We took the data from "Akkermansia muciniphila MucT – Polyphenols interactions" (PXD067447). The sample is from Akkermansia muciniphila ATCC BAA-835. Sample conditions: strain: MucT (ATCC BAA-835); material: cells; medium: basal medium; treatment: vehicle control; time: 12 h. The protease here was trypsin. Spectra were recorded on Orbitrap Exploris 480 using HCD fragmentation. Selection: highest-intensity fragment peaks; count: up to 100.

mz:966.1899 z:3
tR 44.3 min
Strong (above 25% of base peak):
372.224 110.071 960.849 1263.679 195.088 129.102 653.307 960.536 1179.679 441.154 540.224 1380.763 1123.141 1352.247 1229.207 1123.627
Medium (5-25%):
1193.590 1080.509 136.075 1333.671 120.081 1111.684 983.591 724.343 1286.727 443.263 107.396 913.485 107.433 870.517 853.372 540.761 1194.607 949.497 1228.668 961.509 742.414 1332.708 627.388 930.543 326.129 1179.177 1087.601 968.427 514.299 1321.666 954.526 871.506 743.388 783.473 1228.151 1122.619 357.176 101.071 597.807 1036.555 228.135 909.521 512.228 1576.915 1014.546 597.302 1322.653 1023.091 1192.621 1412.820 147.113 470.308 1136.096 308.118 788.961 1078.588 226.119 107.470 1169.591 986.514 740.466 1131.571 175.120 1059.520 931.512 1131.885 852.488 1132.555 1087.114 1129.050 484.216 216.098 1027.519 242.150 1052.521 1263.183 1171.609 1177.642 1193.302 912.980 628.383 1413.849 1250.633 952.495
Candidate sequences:
#1 HGMDVLAENLLQYSTIKLKDIAAPGAK (confidence 99%)
Modified residues: none
Molecular formula: C129H214N34O39S
Calculated monoisotopic mass: 2895.5528 Da
Mass error: -1.7 ppm
Explained intensity: 48%
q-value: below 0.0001
Species: Akkermansia muciniphila
Fragment matches: 147.113 = y1, 372.224 = y4, 443.263 = y5, 514.299 = y6, 627.388 = y7, 742.414 = y8, 870.517 = y9, 983.591 = y10, 1111.684 = y11, 852.488 = y16^2+, 1087.114 = y20^2+, 1122.619 = y21^2+, 1179.177 = y22^2+, 195.088 = b2, 326.129 = b3, 441.154 = b4, 540.224 = b5, 653.307 = b6, 724.343 = b7, 484.216 = b9^2+, 1080.509 = b10, 540.761 = b10^2+, 1193.590 = b11, 597.302 = b11^2+, 1321.666 = b12, 1263.183 = b23^2+, 129.102 = y1-18, 1078.588 = y20-17^2+, 308.118 = b3-18, 512.228 = a5, 1052.521 = a10, 226.119 = int(APG), 228.135 = int(NL), 242.150 = int(LQ), 357.176 = int(ENL), 101.071 = imm(Q), 110.071 = imm(H), 136.075 = imm(Y), 597.807 = b11^2+ 13C, 1179.679 = y22^2+ 13C